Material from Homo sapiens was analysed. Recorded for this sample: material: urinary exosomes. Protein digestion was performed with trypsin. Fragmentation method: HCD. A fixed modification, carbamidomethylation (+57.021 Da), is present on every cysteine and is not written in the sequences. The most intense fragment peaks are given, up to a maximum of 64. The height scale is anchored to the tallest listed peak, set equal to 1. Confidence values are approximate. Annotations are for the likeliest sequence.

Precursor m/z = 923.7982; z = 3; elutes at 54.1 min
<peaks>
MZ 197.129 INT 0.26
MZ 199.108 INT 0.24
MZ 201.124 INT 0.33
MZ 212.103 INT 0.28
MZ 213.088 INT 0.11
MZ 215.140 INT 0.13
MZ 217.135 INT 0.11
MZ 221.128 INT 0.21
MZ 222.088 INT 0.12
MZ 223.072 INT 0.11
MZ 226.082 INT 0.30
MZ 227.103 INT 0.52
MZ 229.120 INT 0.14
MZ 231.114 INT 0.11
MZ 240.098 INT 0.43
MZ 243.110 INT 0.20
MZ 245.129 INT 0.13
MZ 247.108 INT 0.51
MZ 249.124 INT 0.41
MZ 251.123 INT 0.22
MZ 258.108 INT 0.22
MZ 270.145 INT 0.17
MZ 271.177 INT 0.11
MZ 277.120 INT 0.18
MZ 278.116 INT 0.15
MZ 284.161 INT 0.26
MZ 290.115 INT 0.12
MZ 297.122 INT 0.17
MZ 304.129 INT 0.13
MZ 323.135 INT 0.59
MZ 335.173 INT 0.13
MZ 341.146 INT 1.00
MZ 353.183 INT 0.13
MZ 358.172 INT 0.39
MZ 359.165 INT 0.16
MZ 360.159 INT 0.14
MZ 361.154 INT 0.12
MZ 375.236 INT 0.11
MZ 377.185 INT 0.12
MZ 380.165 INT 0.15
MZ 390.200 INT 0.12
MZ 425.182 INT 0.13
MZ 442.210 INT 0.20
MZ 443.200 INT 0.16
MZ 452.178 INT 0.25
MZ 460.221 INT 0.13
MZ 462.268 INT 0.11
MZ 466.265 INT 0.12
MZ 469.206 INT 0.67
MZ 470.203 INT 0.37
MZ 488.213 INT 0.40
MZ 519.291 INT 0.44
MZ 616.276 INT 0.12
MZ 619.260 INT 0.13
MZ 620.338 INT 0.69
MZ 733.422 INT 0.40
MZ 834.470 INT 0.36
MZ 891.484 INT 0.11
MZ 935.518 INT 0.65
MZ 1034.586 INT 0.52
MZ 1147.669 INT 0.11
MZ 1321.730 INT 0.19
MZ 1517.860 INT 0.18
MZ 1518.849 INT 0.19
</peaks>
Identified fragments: 375.24: y3 +SLR | 462.27: y4 +S | 519.29: y5 +G | 620.34: y6 +T | 733.42: y7 +I | 834.47: y8 +T | 935.52: y9 +T | 1034.59: y10 +V | 1147.67: y11 +L | 1321.73: y13 +SS | 1517.86: y15 +PV | 258.11: b2 +EQ | 271.18: y2-NH3 | 240.10: b2-H2O | 341.15: b3-H2O | 488.21: b4-H2O | 619.26: b5-H2O | 284.16: internal PVS | 377.19: internal QTF | 380.17: internal TFM | 469.21: internal PENQ
Leading candidate: EQTFMFPENQPVSSLVTTITGSSLR
Posterior probability: 99%
Theoretical neutral mass: 2768.3691 Da
Explained intensity: 45%
Protein: Protocadherin Fat 4 (FAT4, Q6V0I7)
Protein positions: 2571-2595
Species: Homo sapiens
Residues whose order the peaks leave open: E1-Q2, T3-Q10, P11-V12, S23-R25